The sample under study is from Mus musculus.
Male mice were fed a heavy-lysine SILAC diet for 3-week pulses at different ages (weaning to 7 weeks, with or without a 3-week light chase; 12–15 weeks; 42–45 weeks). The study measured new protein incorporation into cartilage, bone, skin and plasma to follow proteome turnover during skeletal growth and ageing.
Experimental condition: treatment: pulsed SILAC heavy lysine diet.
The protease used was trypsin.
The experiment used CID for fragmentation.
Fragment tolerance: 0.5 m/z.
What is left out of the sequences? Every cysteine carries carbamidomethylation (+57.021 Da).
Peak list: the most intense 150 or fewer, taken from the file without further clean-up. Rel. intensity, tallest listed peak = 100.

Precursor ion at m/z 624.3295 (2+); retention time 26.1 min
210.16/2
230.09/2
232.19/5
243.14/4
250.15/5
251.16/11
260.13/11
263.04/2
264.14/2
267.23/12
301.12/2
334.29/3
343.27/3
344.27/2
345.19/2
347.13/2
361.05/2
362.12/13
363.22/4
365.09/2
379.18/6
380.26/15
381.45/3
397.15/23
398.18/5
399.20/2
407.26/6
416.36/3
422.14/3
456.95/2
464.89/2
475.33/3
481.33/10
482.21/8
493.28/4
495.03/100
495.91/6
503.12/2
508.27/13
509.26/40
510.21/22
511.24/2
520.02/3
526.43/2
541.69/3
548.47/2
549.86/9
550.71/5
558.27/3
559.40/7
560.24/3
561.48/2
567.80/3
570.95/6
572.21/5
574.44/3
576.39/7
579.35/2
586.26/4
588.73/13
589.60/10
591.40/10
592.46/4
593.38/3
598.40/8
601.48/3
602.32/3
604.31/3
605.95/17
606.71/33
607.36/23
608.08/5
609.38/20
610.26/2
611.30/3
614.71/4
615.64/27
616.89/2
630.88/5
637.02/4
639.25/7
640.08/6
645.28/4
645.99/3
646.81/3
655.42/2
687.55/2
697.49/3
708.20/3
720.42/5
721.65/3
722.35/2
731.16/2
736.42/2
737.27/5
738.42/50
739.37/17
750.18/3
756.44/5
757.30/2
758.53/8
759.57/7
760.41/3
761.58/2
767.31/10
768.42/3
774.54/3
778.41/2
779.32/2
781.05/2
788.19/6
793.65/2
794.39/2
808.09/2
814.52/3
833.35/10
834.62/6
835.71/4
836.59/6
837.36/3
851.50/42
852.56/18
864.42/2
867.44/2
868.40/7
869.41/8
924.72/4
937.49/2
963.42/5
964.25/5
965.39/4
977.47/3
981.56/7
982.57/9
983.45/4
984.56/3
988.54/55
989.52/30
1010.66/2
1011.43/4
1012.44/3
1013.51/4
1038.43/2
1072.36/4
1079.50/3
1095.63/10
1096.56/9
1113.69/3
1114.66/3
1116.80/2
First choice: MQHLEQTLNK(+6.02)
Estimated probability: 0.99
Competing matches: none found
PTMs: a heavy SILAC label on K10 | Chemical formula: C46[13C]6H88N16O17S | Mass error: +0.7 ppm | Intensity explained: 50% | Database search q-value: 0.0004
Assignments:
495.03  y8++
988.54  y8
738.42  y6
851.50  y7
989.52  y8 13C
615.64  p-H2O++
397.15  b3
510.21  b4
609.38  y5
852.56  y7 13C
739.37  y6 13C
380.26  y3
267.23  y2
260.13  b2
767.31  b6
481.33  y4
1095.63  b9
591.40  y5-H2O
549.86  y9-H2O++
868.40  b7
639.25  b5
981.56  b8
379.18  b3-H2O
398.18  b3 13C
232.19  a2
720.42  y6-H2O
250.15  y2-NH3
592.46  y5-H2O 13C
243.14  b2-NH3
493.28  b4-NH3
381.45  y3 13C
768.42  b6 13C
511.24  b4 13C
610.26  y5 13C